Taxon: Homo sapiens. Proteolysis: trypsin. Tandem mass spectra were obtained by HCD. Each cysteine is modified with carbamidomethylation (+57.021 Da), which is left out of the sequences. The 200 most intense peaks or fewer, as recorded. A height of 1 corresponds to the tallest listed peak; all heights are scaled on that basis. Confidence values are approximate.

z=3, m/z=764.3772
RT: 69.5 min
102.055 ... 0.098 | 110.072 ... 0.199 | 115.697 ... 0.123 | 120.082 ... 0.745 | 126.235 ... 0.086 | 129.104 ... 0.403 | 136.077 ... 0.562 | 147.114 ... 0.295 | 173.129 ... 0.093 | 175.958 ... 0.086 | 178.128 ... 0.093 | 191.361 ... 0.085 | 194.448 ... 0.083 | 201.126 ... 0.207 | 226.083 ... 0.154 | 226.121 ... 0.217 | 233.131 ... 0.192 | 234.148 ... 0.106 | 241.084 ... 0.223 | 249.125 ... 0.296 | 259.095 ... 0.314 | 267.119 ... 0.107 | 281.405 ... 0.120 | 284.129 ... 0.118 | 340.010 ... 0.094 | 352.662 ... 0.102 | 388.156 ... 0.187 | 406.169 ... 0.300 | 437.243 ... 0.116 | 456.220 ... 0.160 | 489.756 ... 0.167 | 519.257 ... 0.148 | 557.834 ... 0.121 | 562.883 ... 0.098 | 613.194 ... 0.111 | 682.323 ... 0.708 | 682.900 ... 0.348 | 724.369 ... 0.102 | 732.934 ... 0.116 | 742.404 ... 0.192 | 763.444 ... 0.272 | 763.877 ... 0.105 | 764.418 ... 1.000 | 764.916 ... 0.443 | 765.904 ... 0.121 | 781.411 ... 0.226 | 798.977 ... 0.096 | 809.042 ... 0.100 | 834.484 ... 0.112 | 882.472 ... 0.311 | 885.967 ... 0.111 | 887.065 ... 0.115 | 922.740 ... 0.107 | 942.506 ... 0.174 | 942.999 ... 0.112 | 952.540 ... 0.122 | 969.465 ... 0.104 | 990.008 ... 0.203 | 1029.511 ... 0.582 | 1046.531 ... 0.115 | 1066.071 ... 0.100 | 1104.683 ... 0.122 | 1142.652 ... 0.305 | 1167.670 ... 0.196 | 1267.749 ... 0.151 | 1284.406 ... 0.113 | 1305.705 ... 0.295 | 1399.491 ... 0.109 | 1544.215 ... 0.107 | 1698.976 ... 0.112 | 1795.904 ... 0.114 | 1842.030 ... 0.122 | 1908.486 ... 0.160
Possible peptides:
  [Acetyl]-DTFLQNPQYIFTVPEDGHK, highly likely, 90%
Modified residues: acetylation on the N-terminus; Elemental formula: C105H151N25O33; From protein: Calpain-6 (CAPN6, Q9Y6Q1); Position in protein: 379-397; Protein's organism: Homo sapiens
Annotation:
y1 147.114
y4 456.220
y6 682.323
y9 1029.511
b2 259.095
b3 406.169
y1-H2O 129.104
b2-H2O 241.084
b3-H2O 388.156
immonium E 102.055
immonium H 110.072
immonium F 120.082
immonium Y 136.077